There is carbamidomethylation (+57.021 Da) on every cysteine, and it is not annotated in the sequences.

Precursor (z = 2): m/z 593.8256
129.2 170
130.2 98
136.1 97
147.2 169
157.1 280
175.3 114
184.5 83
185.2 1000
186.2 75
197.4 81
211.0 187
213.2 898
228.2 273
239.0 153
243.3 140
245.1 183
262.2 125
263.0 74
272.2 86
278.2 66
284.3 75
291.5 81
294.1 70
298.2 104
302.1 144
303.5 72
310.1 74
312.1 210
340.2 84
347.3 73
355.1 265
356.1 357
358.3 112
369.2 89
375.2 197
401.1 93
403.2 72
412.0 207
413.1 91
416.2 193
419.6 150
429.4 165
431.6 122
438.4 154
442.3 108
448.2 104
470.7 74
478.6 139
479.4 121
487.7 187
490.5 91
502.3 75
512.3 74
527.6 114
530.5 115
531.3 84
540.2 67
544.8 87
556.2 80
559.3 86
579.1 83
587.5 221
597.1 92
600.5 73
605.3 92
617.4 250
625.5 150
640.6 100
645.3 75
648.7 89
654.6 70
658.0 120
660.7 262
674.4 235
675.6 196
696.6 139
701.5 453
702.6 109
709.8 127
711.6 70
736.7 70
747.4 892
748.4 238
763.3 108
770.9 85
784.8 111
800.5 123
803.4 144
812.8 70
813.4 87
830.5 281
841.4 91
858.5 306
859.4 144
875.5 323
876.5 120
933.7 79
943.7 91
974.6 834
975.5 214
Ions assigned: y1+ at 175.3 | y2+ at 303.5 | y3+ at 416.2 | y6+ at 747.4 | y7+ at 875.5 | y7++ at 438.4 | y8+ at 974.6 | b2+ at 213.2 | b3+ at 312.1 | y7-NH3+ at 858.5 | b3-H2O+ at 294.1 | a2+ at 185.2 | a3+ at 284.3 | y6+ 13C at 748.4 | y7-NH3+ 13C at 859.4 | y7+ 13C at 876.5 | y8+ 13C at 975.5
Suggested sequence: VIVQSEDLQR, 99%
Chemical formula: C50H87N15O18 | Monoisotopic mass: 1185.6354 Da | Mass error: +1.1 ppm | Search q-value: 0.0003 | Neutral mass: 1185.637 Da

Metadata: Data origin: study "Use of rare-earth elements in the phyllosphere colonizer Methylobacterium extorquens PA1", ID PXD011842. Organism(s): Methylorubrum extorquens PA1. Sample details: strain: PA1; material: bacterial cells. Protein digestion was performed with trypsin. The instrument was Orbitrap Fusion, and the fragmentation method was HCD. Fragment m/z values are accurate only to about 0.5.